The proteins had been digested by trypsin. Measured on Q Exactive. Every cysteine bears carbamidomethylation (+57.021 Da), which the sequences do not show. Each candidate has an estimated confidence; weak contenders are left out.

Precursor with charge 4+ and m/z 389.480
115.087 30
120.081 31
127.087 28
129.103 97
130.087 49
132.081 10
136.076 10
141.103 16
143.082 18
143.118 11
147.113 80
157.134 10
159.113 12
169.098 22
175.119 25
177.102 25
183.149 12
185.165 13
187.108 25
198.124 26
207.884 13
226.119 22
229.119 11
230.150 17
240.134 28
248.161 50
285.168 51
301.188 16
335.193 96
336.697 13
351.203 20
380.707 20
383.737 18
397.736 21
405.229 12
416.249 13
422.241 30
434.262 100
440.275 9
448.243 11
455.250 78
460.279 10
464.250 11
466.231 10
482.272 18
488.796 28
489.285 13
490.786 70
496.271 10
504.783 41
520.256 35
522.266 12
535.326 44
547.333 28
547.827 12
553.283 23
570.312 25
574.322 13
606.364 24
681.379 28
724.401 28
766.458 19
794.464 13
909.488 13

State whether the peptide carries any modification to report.
None.

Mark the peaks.
147.113 y1, 248.161 y2, 335.193 y3, 434.262 y4, 285.168 b3, 553.283 b6, 681.379 b7, 794.464 b8, 397.736 b8++, 909.488 b9, 455.250 b9++, 504.783 b10++, 129.103 y1-H2O, 130.087 y1-NH3, 230.150 y2-H2O, 416.249 y4-H2O, 496.271 b10-NH3++

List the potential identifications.
GARPGNKIDVIVSTK (prob. 0.99)

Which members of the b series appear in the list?
b3, b6, b7, b8, b9 and b10.